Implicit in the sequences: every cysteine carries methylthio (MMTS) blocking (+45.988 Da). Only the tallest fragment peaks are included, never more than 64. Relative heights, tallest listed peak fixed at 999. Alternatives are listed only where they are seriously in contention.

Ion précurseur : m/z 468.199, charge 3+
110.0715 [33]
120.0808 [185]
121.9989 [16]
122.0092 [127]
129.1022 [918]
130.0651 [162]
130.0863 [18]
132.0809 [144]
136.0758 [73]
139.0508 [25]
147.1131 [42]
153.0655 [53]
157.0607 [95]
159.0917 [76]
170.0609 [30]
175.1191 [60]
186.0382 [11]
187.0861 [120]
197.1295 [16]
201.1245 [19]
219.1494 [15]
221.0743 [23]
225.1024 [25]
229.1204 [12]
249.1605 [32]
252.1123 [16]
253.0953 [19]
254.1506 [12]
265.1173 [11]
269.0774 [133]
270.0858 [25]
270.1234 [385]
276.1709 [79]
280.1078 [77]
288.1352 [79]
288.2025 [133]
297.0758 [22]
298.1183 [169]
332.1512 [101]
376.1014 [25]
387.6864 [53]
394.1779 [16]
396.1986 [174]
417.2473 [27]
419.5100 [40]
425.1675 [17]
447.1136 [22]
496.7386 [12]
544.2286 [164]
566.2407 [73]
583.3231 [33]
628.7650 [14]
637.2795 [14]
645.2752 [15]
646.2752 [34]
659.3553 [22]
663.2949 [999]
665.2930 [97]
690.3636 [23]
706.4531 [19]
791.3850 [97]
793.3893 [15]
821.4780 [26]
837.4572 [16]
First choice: EWCFKPCEIR
Certainty: 0.99
Formula: C61H91N15O15S4
Cleavages seen: 8 of 9
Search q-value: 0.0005
Source protein: Guanine deaminase (Gda, Q9WTT6)
Protein's organism: Rattus norvegicus
Observed mass: 1401.575 Da
Matched peaks: [(120.0808, "imm. F"), (159.0917, "imm. W"), (175.1191, "y1"), (276.1709, "FK internal"), (288.1352, "a2"), (288.2025, "y2"), (298.1183, "b2-H2O"), (332.1512, "y5 2+"), (376.1014, "PCE internal"), (387.6864, "y6-NH3 2+"), (396.1986, "y6 2+"), (417.2473, "y3"), (425.1675, "CFK internal"), (447.1136, "b3-H2O"), (544.2286, "y8 2+"), (566.2407, "y4"), (628.7650, "y9-NH3 2+"), (637.2795, "y9 2+"), (645.2752, "y5-H2O"), (646.2752, "y5-NH3"), (663.2949, "y5"), (791.3850, "y6")]

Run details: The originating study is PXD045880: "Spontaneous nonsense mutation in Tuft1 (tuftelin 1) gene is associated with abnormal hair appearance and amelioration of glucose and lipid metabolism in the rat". This one is from Rattus norvegicus. Recorded for this sample: strain: BXH6 recombinant inbred; material: liver; genotype: wild type. enzyme=trypsin. Data were collected with HCD fragmentation on Orbitrap Exploris 480.